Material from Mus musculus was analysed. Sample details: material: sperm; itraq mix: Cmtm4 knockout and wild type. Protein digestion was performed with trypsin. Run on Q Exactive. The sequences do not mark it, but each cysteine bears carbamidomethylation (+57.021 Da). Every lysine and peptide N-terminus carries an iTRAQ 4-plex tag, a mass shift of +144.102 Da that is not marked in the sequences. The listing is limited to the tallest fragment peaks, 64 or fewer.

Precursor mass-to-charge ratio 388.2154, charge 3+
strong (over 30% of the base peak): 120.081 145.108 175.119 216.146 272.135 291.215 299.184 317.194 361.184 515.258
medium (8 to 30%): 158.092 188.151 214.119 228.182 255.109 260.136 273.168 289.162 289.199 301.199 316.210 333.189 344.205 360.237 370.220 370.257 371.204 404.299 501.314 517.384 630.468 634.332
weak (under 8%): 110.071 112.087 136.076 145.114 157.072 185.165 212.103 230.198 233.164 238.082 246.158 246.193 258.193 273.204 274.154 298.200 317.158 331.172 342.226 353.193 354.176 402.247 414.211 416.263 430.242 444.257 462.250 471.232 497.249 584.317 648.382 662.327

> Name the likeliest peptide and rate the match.
- DTPGFIVNR (confidence 0.99)

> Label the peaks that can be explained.
175.119  y1
289.162  y2
501.314  y4
648.382  y5
260.136  b1
361.184  b2
515.258  b4
662.327  b5
158.092  y1-NH3
272.135  y2-NH3
370.220  y3-H2O
371.204  y3-NH3
497.249  b4-H2O
333.189  a2
430.242  a3
634.332  a5
112.087  imm R-NH3
120.081  imm F
145.108  cleaved tag

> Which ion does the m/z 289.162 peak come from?
m/z 289.162 = y2; the last 2 residues (NR), charge 1+.

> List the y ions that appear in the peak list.
y1, y2, y4 and y5.

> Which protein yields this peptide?
Hydroxyacyl-coenzyme A dehydrogenase, mitochondrial (Hadh, Q61425), residues 213 to 221.

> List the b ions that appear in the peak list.
b1, b2, b4 and b5.